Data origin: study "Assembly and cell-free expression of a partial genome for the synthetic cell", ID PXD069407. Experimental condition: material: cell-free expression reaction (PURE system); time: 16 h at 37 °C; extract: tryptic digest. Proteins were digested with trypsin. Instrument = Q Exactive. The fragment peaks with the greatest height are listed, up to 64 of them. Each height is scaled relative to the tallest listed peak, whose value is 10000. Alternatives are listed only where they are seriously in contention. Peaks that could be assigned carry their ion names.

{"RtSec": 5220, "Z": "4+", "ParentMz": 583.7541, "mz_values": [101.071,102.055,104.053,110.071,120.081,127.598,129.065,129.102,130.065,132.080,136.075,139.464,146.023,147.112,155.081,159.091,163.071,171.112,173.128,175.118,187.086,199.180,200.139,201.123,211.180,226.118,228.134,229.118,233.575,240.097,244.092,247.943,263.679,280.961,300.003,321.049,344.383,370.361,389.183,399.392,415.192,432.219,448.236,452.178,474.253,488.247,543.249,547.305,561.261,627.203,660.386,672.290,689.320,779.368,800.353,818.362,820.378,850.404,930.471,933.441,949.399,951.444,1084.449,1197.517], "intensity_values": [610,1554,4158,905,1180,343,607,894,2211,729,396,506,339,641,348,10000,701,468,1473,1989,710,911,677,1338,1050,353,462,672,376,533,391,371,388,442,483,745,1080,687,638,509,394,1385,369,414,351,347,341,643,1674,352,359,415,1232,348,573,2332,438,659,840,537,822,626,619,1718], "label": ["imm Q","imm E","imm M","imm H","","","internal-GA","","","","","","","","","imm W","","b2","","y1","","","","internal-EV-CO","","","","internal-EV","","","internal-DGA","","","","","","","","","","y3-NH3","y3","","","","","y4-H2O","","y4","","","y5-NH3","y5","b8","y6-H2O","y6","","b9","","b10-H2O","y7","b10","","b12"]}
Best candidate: IGEVHDGAATMDWMEQEQER, secure
Elemental formula: C96H146N28O36S2 | Precursor error: -1.0 ppm | Intensity explained: 59% | Backbone bonds with an ion: 11 of 19 | Measured neutral mass: 2330.987 Da | Residues whose order the peaks leave open: I1-G2, E3-A8, M11-D12, Q18-E19